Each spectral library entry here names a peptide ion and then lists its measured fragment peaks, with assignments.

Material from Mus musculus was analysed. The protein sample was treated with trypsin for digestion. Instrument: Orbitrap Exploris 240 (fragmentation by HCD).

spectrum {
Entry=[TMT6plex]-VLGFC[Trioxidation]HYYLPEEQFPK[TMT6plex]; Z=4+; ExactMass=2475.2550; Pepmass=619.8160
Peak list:
mz[110.070]=12 [H immonium],
mz[120.079]=65 [F immonium],
mz[136.074]=23 [Y immonium],
mz[147.074]=2,
mz[183.146]=2 [int LP-CO],
mz[199.105]=13 [int PE-CO],
mz[211.140]=2 [int LP],
mz[227.099]=23 [int PE],
mz[228.110]=1,
mz[230.125]=2,
mz[230.166]=13 [intact tag],
mz[231.109]=3,
mz[237.164]=24 [y2++],
mz[240.094]=5 [int EQ-H2O],
mz[241.078]=3 [int EE-H2O],
mz[258.104]=2 [int EQ],
mz[259.088]=2 [int EE],
mz[273.130]=1,
mz[289.055]=2 [int C[Trioxidation]H],
mz[301.239]=3 [a1+],
mz[310.135]=2,
mz[329.233]=18 [b1+],
mz[338.129]=2 [int PEE-H2O],
mz[340.182]=1 [int LPE],
mz[356.140]=14 [int PEE],
mz[373.166]=4,
mz[376.270]=28 [y1+],
mz[426.744]=5,
mz[442.316]=17 [b2+],
mz[453.732]=2,
mz[467.729]=14 [b6++],
mz[472.319]=3,
mz[473.321]=100 [y2+],
mz[484.196]=6 [int PEEQ],
mz[493.141]=3 [int GFC[Trioxidation]H],
mz[499.336]=7 [b3+],
mz[508.275]=1,
mz[535.262]=40,
mz[549.261]=2 [b7++],
mz[578.229]=2,
mz[606.224]=3,
mz[616.792]=4,
mz[628.208]=7,
mz[646.402]=20 [b4+],
mz[655.349]=3,
mz[656.204]=2,
mz[689.443]=30,
mz[715.422]=11,
mz[731.420]=3 [y4-NH3+],
mz[741.288]=5,
mz[769.284]=3,
mz[791.268]=4,
mz[797.393]=5 [b5+],
mz[819.263]=1,
mz[852.479]=8,
mz[904.350]=2,
mz[906.456]=5 [a6+],
mz[932.345]=3,
mz[934.450]=13 [b6+],
mz[1069.514]=5 [a7+],
mz[1097.509]=18 [b7+],
mz[1232.577]=4 [a8+],
mz[1260.570]=11 [b8+],
mz[1373.648]=3 [b9+]
}
ID confidence: fairly high